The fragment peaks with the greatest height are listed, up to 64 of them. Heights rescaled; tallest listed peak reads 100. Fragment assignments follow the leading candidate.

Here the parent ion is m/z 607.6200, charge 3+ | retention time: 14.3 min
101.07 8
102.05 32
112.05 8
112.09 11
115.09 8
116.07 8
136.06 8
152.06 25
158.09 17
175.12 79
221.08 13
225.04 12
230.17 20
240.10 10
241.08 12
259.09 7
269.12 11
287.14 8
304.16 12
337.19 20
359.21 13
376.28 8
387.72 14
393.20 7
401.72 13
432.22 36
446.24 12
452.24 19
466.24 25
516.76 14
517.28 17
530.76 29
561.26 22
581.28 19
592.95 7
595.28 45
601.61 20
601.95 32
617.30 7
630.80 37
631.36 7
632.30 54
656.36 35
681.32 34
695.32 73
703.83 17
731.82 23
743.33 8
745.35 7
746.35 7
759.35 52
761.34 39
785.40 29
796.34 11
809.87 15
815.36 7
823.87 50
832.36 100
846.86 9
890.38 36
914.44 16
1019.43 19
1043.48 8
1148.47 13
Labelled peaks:
ion	m/z
y1 +R	175.12
y2 +E	304.16
y3 +Q	432.22
y4 +E	561.26
y5 +A	632.30
y6 +E	761.34
y7 +E	890.38
y8 +E	1019.43
y9 +E	1148.47
y12 2+ +SAR	731.82
b1 +[TMT6plex]-E	359.21
b2 +S	446.24
b3 +A	517.28
b4 2+ +R	337.19
b5 2+ +E	401.72
b6 2+ +E	466.24
b7 2+ +E	530.76
b8 2+ +E	595.28
b9 2+ +A	630.80
b10 2+ +E	695.32
b11 2+ +Q	759.35
b12 2+ +E	823.87
y1-NH3	158.09
y2-NH3	287.14
y6-H2O	743.33
b4-NH3	656.36
b5-NH3	785.40
b5-NH3 2+	393.20
b6-NH3	914.44
b7-NH3	1043.48
b12-NH3 2+	815.36
parent-H2O 3+	601.61
parent-NH3 3+	601.95
int EE-H2O	241.08
int EE	259.09
Q immonium	101.07
E immonium	102.05
R-NH3 immonium	112.09
tag ion	230.17
Peptide: [TMT6plex]-ESAREEEEAEQER, near certain
Precursor error: -0.3 ppm | Matched intensity: 72% | Protein's organism: Homo sapiens | Residues whose order the peaks leave open: none

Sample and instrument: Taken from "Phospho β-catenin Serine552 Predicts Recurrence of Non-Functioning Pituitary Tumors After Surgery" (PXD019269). Biological source: Homo sapiens. The sample: material: pituitary tumour tissue; clinical group: non-functioning pituitary tumour; extract: TiO2 phosphopeptide enrichment; tmt channels: non-invasive/non-recurrent (126), invasive (127, 129), recurrent (130); fraction: bRPLC fraction 6. Enzymatic digestion was performed using trypsin. These are HCD spectra acquired on LTQ Orbitrap.